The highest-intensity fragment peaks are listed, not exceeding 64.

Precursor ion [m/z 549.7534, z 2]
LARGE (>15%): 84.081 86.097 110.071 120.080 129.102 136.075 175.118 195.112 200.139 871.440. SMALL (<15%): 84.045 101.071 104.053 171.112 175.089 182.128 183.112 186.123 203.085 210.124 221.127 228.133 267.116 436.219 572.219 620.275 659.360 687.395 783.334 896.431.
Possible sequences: {"MALYGDWSR": "secure, 98%"}
Monoisotopic mass: 1097.4964 Da
Matched intensity: 38%
Cleavages seen: 4 of 8
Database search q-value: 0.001
Species: Pseudomonas putida
Precursor neutral mass: 1097.492 Da
Residues the ladder does not order: M1-A2, G5-S8
Fragment annotation:
imm. L/I 86.097
y1 175.118
imm. Y 136.075
imm. M 104.053
b2 203.085
y6 783.334
a2 175.089
y5 620.275
y7 896.431

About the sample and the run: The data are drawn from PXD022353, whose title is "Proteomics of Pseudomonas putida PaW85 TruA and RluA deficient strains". Organism of origin: Pseudomonas putida KT2440. Sample conditions: strain: PaW85 (KT2440 isogenic); material: whole cells; genotype: truA deletion; medium: M9 glucose + casamino acids; time: mid-log phase. The peptides come from proteins digested with trypsin. Instrument: LTQ Orbitrap XL.